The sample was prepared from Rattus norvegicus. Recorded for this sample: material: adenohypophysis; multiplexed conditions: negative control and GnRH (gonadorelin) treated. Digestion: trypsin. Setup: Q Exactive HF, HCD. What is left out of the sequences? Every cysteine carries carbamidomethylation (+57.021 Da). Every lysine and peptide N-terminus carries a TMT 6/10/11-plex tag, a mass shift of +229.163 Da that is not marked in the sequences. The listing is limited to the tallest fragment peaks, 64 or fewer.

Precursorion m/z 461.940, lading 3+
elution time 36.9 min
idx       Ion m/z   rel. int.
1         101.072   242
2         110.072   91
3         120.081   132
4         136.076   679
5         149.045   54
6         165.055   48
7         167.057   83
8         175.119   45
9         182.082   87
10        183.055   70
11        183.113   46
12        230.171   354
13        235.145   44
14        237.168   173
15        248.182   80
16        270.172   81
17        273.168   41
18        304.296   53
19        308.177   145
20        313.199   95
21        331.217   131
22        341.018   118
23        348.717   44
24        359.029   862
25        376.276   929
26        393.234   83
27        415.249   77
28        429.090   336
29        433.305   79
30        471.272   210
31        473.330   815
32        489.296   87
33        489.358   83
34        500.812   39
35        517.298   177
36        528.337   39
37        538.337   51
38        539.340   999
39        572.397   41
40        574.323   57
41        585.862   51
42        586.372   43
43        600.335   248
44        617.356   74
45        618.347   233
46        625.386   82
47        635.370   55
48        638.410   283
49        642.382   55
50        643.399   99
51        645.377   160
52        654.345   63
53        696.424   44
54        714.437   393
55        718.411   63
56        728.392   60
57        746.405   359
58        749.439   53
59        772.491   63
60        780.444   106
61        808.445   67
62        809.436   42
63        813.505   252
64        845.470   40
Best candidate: TWTQVYK
Assignment confidence: 99%
Lower-ranked matches: nothing close
Modifications: only the fixed ones | Formula: C60[13C]8H104N12[15N]2O16 | Calculated mass: 1382.7964 Da | Explained intensity: 46% | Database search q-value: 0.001 | Source protein: DNA topoisomerase 2 (Top2b, A0A8I5Y7L4) | Species: Rattus norvegicus | Residues whose order the peaks leave open: none
Ions assigned:
- 376.276: y1
- 539.340: y2
- 270.172: y2++
- 638.410: y3
- 331.217: b1
- 517.298: b2
- 618.347: b3
- 746.405: b4
- 845.470: b5
- 749.439: y4-NH3
- 600.335: b3-H2O
- 728.392: b4-H2O
- 489.296: a2
- 718.411: a4
- 101.072: imm. Q
- 136.076: imm. Y
- 230.171: cleaved tag